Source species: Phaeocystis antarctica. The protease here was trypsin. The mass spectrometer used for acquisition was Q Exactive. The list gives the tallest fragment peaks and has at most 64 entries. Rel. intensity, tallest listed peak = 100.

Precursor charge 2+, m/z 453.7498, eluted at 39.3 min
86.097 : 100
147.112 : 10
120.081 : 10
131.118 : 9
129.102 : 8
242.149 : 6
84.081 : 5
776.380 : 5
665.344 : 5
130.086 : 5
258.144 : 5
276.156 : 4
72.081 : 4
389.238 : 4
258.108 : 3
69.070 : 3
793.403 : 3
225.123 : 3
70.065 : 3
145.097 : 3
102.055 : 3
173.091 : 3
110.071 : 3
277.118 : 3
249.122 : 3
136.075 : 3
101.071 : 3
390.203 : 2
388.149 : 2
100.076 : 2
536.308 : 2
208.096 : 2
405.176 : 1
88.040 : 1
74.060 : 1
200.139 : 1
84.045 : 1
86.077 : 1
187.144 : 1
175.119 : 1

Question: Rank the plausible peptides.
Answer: IQEFLEK (secure)

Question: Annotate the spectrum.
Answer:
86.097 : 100 [immonium L/I]
147.112 : 10 [y1]
120.081 : 10 [immonium F]
131.118 : 9 [?]
129.102 : 8 [y1-18]
242.149 : 6 [b2]
84.081 : 5 [immonium K-17]
776.380 : 5 [y6-17]
665.344 : 5 [y5]
130.086 : 5 [y1-17]
258.144 : 5 [y2-18]
276.156 : 4 [y2]
72.081 : 4 [?]
389.238 : 4 [y3]
258.108 : 3 [internal QE]
69.070 : 3 [?]
793.403 : 3 [y6]
225.123 : 3 [b2-17]
70.065 : 3 [?]
145.097 : 3 [?]
102.055 : 3 [immonium E]
173.091 : 3 [?]
110.071 : 3 [?]
277.118 : 3 [internal EF]
249.122 : 3 [internal EF-28]
136.075 : 3 [?]
101.071 : 3 [immonium Q]
390.203 : 2 [internal EFL]
388.149 : 2 [?]
100.076 : 2 [?]
536.308 : 2 [y4]
208.096 : 2 [?]
405.176 : 1 [internal QEF]
88.040 : 1 [?]
74.060 : 1 [?]
200.139 : 1 [?]
84.045 : 1 [immonium E-18]
86.077 : 1 [?]
187.144 : 1 [?]
175.119 : 1 [?]

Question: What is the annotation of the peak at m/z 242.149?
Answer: mz=242.149; ion=b2; description=the first 2 residues (IQ), charge 1+

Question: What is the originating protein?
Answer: Eukaryotic translation initiation factor 5A (PANT1444_LOCUS20093, A0A6T7TZ18), residues 135 to 141.